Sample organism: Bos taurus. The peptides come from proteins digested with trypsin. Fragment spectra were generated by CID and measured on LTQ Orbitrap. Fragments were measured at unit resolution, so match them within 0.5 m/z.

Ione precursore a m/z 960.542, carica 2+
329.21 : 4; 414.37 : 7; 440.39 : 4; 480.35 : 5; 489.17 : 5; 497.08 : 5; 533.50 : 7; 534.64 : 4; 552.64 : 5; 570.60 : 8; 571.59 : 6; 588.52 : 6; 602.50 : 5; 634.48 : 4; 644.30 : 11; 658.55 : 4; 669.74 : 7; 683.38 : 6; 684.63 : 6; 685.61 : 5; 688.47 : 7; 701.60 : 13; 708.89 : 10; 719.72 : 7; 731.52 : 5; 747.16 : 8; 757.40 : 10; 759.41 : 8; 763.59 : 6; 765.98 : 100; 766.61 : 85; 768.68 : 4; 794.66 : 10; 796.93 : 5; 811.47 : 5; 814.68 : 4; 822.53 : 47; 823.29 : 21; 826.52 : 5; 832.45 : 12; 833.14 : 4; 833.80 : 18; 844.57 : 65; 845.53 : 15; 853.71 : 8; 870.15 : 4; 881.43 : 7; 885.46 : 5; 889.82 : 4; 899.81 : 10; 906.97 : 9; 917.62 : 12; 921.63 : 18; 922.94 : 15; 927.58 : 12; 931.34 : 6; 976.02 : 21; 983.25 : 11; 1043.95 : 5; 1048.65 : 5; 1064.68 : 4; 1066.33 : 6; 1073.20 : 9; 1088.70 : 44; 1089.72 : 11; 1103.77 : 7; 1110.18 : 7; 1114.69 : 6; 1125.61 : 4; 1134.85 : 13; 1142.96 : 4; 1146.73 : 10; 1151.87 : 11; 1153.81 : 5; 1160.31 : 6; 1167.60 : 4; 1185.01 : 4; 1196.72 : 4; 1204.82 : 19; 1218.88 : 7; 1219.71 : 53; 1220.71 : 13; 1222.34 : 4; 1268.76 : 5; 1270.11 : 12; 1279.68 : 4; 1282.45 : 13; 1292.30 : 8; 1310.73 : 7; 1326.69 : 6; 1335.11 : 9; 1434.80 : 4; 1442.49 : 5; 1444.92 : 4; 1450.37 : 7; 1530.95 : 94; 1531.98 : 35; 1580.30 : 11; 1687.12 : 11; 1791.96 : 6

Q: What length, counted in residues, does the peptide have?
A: Number of residues: 16.

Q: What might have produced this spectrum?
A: YIIPTIMLMPLTWLSK, 99%

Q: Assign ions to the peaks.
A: 329.21 [y3-H2O], 533.50 [y4], 588.52 [b5], 634.48 [y5], 701.60 [b6], 765.98 [y13++], 822.53 [y14++], 826.52 [y7-H2O], 832.45 [b7], 844.57 [y7], 845.53 [y7 iso1], 917.62 [a8], 927.58 [b8-H2O], 1048.65 [a9], 1088.70 [y9], 1089.72 [y9 iso1], 1219.71 [y10], 1220.71 [y10 iso1], 1268.76 [b11-H2O], 1530.95 [y13], 1531.98 [y13 iso1], 1687.12 [b14]

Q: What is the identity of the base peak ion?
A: The ion at m/z 765.98 is y13++, corresponding to the last 13 residues (PTIMLMPLTWLSK), charge 2+.

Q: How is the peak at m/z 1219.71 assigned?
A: The m/z 1219.71 peak is y10, meaning the last 10 residues (MLMPLTWLSK), charge 1+.

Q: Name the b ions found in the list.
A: b5, b6, b7 and b14.